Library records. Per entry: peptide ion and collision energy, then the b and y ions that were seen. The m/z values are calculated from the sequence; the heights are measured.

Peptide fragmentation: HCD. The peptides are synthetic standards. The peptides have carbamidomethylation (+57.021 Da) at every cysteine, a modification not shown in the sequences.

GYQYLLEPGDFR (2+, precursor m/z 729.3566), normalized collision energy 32
[175.119, 60] = y1+
[221.092, 200] = b2+
[322.187, 790] = y2+
[349.151, 410] = b3+
[417.211, 70] = y7++
[437.214, 20] = y3+
[494.236, 20] = y4+
[512.214, 140] = b4+
[591.289, 1000] = y5+
[625.298, 70] = b5+
[720.331, 410] = y6+
[738.382, 20] = b6+
[833.415, 610] = y7+
[946.499, 350] = y8+
[1109.563, 330] = y9+
[1237.621, 20] = y10+

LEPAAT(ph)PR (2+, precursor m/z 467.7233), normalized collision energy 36
[175.119, 130] = y1+
[243.134, 130] = b2+
[272.172, 1000] = y2+
[346.660, 150] = y6++
[524.223, 90] = y4+
[595.260, 170] = y5+
[692.313, 110] = y6+

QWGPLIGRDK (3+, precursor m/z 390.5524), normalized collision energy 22
[147.113, 20] = y1+
[238.135, 70] = y4++
[294.677, 100] = y5++
[315.145, 20] = b2+
[351.219, 40] = y6++
[399.745, 200] = y7++
[428.256, 1000] = y8++
[469.219, 20] = b4+
[475.262, 260] = y4+
[512.272, 50] = b9++
[521.296, 80] = y9++
[582.303, 30] = b5+
[588.346, 150] = y5+
[701.430, 30] = y6+

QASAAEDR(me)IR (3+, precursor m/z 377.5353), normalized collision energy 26
[175.119, 50] = y1+
[200.103, 20] = b2+
[229.664, 140] = y3++
[287.177, 240] = y4++
[288.203, 10] = y2+
[351.698, 120] = y5++
[387.217, 770] = y6++
[422.735, 470] = y7++
[466.251, 1000] = y8++
[501.770, 200] = y9++

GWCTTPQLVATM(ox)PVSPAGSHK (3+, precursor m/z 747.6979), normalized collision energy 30
[147.113, 20] = y1+
[244.108, 490] = b2+
[284.172, 30] = y2+
[404.139, 210] = b3+
[428.225, 40] = y4+
[440.238, 140] = y9++
[513.755, 30] = y10++
[596.315, 300] = y6+
[683.347, 360] = y7+
[782.416, 90] = y8+
[818.430, 470] = y16++
[868.954, 50] = y17++
[879.468, 1000] = y9+
[919.477, 30] = y18++
[999.493, 90] = y19++
[1026.504, 140] = y10+
[1127.551, 170] = y11+
[1198.589, 260] = y12+
[1297.657, 120] = y13+
[1410.741, 40] = y14+

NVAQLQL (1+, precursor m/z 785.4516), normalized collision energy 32
[214.119, 1000] = b2+
[260.160, 180] = y2+
[285.156, 550] = b3+
[373.245, 100] = y3+
[413.214, 530] = b4+
[501.303, 50] = y4+
[526.298, 340] = b5+
[572.340, 20] = y5+
[654.357, 50] = b6+

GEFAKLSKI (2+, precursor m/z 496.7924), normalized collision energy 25
[132.102, 190] = y1+
[187.071, 580] = b2+
[260.197, 100] = y2+
[330.226, 20] = y6++
[334.140, 270] = b3+
[347.229, 120] = y3+
[403.760, 1000] = y7++
[405.177, 160] = b4+
[431.245, 140] = b8++
[460.313, 200] = y4+
[468.282, 100] = y8++
[533.272, 40] = b5+
[588.408, 240] = y5+
[646.356, 170] = b6+
[659.445, 420] = y6+
[733.388, 230] = b7+
[806.513, 560] = y7+
[861.483, 230] = b8+